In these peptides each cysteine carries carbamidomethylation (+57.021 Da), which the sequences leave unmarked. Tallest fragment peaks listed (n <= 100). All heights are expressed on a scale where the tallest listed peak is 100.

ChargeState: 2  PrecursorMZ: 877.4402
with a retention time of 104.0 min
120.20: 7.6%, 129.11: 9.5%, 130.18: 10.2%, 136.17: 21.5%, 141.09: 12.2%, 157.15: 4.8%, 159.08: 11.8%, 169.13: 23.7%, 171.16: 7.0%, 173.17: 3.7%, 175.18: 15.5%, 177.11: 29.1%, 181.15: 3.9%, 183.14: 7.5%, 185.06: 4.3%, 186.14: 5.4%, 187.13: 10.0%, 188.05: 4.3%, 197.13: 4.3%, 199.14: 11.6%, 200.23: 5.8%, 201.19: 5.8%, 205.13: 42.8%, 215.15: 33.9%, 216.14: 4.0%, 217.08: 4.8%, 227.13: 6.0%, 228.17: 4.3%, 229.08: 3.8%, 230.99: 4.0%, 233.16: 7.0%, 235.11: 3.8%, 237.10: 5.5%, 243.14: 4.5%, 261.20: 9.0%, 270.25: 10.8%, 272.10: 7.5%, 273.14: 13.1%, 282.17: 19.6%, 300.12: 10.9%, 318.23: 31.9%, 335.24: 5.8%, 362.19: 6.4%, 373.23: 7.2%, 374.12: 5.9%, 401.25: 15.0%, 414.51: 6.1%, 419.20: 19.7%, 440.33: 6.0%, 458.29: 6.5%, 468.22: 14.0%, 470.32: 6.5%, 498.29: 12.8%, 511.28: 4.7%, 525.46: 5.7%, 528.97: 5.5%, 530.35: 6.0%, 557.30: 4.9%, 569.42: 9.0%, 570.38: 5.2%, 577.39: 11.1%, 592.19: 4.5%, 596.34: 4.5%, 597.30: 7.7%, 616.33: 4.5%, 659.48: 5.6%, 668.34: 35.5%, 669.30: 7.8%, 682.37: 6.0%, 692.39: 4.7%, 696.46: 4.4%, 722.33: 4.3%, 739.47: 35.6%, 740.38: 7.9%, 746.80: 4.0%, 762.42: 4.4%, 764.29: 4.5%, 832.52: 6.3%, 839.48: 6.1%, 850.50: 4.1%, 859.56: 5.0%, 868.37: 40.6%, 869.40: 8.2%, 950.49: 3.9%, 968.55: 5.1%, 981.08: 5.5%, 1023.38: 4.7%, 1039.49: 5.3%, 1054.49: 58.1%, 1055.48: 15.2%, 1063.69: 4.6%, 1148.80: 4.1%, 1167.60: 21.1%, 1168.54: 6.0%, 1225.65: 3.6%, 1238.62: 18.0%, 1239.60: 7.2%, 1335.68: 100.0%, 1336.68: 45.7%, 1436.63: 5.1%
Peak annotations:
y11 1335.68
y8 1054.49
y11 M+1 1336.68
b2 205.13
y6 739.47
y5 668.34
b3 318.23
a2 177.11
imm(Y) 136.17
y9 1167.60
b4 419.20
y10 1238.62
y1 175.18
y8 M+1 1055.48
b4-18 401.25
b5-18 or y3 498.29
imm(W) 159.08
b3-18 300.12
b2-18 187.13
b6-18 569.42
y6 M+1 740.38
y5 M+1 669.30
imm(F) 120.20
y10 M+1 1239.60
b7-18 682.37
y9 M+1 1168.54
y2 335.24
y12 1436.63
y1-18 157.15
y6-17 722.33
y7-18 850.50
Leading candidate: GFLTPALWEAGLYCR
Reliability: 0.99
Modifications: only the fixed ones
Elemental formula: C82H120N20O21S
Bonds covered: 10 of 14

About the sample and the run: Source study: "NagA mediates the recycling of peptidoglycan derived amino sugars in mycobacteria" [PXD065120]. Sample species: Mycolicibacterium smegmatis. Sample conditions: material: whole cells; medium: Middlebrook 7H9; time: mid-exponential phase (OD600 0.8); genotype: nagA deletion mutant. Digested with trypsin. Tandem mass spectra were obtained on Orbitrap Fusion. Fragment masses are of low resolution, good to about 0.5 m/z.